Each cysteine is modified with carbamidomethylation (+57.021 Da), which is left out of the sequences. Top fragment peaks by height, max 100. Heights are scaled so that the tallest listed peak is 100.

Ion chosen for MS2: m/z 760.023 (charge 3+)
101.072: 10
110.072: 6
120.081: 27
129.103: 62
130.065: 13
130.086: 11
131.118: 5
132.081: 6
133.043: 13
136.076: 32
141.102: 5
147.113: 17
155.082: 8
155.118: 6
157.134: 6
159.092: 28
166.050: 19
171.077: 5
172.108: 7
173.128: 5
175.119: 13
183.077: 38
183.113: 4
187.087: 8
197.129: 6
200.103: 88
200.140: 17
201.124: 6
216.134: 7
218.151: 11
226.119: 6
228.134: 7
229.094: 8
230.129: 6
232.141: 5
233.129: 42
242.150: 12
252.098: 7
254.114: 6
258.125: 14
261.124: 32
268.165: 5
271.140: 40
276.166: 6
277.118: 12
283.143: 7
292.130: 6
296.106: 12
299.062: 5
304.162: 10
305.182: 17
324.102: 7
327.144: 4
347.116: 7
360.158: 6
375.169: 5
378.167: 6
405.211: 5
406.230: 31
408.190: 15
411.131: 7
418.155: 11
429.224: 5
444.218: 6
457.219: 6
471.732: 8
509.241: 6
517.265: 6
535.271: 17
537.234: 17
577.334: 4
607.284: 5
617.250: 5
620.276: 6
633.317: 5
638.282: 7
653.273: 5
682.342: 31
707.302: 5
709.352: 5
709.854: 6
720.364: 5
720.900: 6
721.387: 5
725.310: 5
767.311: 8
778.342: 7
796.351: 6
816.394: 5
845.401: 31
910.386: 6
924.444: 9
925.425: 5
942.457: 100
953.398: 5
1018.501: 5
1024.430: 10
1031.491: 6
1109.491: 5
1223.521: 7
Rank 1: AQAWCYSKNNIPYFETSAK
Certainty: almost certain
Mods: only the fixed ones
Molecular formula: C103H148N26O31S
Calculated mass: 2277.0525 Da
Source protein: Ras-related protein Rab-7a (RAB7A, P51149)
Position in protein: 139-157
Neutral mass: 2277.047 Da
Order not shown by the fragments: A1-Q2, Y6-N9
Ions assigned:
101.07,immonium Q
120.08,immonium F
129.10,y1-H2O
130.09,y1-NH3
133.04,immonium C(cam)
136.08,immonium Y
147.11,y1
159.09,immonium W
172.11,a2
183.08,b2-NH3
200.10,b2
200.14,y2-H2O
201.12,y2-NH3
216.13,internal SK
218.15,y2
228.13,internal NI
229.09,internal NN
230.13,internal AW-CO
233.13,internal PY-CO
254.11,b3-NH3
258.13,internal AW
261.12,internal PY
271.14,b3
277.12,internal FE
296.11,internal CY-CO
305.18,y3
324.10,internal CY
347.12,internal WC
360.16,internal FET-H2O
378.17,internal FET
406.23,y4
408.19,internal PYF
411.13,internal CYS
418.16,internal AWC
429.22,a4
444.22,internal SKNN
457.22,b4
471.73,y8^2
517.27,y5-H2O
535.27,y5
537.23,internal PYFE
617.25,b5
633.32,y11-H2O^2
638.28,internal PYFET
682.34,y6
725.31,internal PYFETS
845.40,y7
924.44,y8-H2O
925.43,y8-NH3
942.46,y8
1109.49,b9
1223.52,b10

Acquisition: This sample is of Homo sapiens origin. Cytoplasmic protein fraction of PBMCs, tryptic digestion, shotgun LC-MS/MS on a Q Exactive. Sample conditions: material: peripheral blood mononuclear cells; treatment: inflammatory stimulation; extract: cytoplasmic protein fraction; method: Q Exactive, shotgun LC-MS/MS. Cleaved with trypsin. For these spectra the fragmentation method was HCD.